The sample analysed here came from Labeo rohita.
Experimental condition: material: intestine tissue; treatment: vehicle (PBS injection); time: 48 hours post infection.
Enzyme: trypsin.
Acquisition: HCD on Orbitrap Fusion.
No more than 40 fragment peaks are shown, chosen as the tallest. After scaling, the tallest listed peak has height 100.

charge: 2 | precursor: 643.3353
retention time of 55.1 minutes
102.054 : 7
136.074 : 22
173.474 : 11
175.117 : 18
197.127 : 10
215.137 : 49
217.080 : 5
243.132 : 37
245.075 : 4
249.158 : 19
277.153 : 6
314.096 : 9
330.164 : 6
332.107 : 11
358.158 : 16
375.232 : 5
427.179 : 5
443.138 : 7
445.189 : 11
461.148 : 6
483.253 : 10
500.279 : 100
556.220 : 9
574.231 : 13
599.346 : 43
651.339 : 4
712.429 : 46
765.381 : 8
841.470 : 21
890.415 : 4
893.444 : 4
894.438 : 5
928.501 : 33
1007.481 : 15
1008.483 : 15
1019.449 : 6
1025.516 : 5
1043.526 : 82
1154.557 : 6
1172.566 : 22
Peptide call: IEDSELVPVER
Probability correct: 99%
Close rivals: none found
Modifications: none
Monoisotopic mass: 1284.6561 Da
Matched intensity: 82%
Bonds covered: 8 of 10
Precursor neutral mass: 1284.656 Da
Residues whose order the peaks leave open: P8-E10
Peak labels:
102.054 → E immonium
175.117 → y1+
197.127 → int. VP
215.137 → a2+
217.080 → int. SE
243.132 → b2+
245.075 → int. ED
314.096 → int. EDS-H2O
330.164 → a3+
332.107 → int. EDS
358.158 → b3+
427.179 → b4-H2O+
445.189 → b4+
461.148 → int. EDSE
483.253 → y4-NH3+
500.279 → y4+
556.220 → b5-H2O+
574.231 → b5+
599.346 → y5+
712.429 → y6+
841.470 → y7+
928.501 → y8+
1025.516 → y9-H2O+
1043.526 → y9+
1154.557 → y10-H2O+
1172.566 → y10+